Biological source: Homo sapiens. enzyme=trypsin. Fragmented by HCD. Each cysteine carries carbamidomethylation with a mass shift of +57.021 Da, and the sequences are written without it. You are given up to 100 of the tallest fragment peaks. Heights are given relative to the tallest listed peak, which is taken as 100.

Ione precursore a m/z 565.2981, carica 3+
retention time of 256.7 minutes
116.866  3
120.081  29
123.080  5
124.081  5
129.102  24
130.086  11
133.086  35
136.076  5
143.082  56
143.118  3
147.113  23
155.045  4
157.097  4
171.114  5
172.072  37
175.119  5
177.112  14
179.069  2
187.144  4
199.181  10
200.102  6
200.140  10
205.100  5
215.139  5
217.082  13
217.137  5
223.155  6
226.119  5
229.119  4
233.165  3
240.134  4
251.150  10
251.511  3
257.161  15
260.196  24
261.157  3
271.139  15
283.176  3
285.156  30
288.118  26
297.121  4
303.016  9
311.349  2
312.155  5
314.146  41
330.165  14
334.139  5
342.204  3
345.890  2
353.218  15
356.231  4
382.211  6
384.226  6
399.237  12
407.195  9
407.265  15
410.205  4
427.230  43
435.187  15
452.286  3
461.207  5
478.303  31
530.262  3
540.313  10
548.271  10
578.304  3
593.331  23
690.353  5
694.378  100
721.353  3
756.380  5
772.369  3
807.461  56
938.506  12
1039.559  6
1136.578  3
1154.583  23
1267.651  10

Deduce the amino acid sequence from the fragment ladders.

From precursor m/z 565.2981 and charge 3+, the neutral mass comes to 1692.872 Da.

y series, reading in from the C-terminus, initial value water plus a proton (19.018):
y1 147.113: +128.095 = K
y2 260.196: +113.083 = L/I
y3 407.265: +147.069 = F
y4 478.303: +71.038 = A
y5 593.331: +115.028 = D
y6 694.378: +101.047 = T
y7 807.461: +113.083 = L/I
y8 938.506: +131.045 = M
y9 1039.559: +101.053 = T
y10 1154.583: +115.024 = D
y11 1267.651: +113.068 = L/I
Final y -> MH+: 426.23 = residues not identified by this step

b series read N-terminus first; origin at a proton (1.007):
b ion 143.082: +142.075 = a gap consistent with A + A
b ion 200.102: +57.020 = G
b ion 314.146: +114.044 = N
b ion 427.230: +113.084 = L/I
b ion 540.313: +113.083 = L/I
b ion 756.380: +216.067 = a gap, perhaps D + T, or E + S

So far the sequence reads {142.075}GNLLDTMLTDAFLK, with masses in place of the unread parts. L is written for L/I.

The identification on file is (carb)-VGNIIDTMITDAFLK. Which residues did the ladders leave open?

The gap of 142.075 is (carb)-V, calculated 142.074.
Calculated mass 1692.876 Da; observed 1692.872 Da.

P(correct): 99%
Peak assignments:
y6 694.378
b1 143.082
y7 807.461
b4 427.230
b3 314.146
int(GN) 172.072
y4 478.303
int(GNI) 285.156
immonium F 120.081
int(TDA) 288.118
y1-H2O 129.102
y2 260.196
y1 147.113
y10 1154.583
y5 593.331
int(TDAF) 435.187
y3 407.265
int(IDT) 330.165
int(DT) 217.082
y8 938.506
a4 399.237
y1-NH3 130.086
b5 540.313
y11 1267.651
b2 200.102
y9 1039.559
int(IDT-H2O) 312.155
int(DAF) 334.139
b7 756.380
int(IDTM) 461.207
int(IT) 215.139
int(ID) 229.119
int(IT-CO) 187.144
b3-NH3 297.121
b4-NH3 410.205
y10-H2O 1136.578
int(IID) 342.204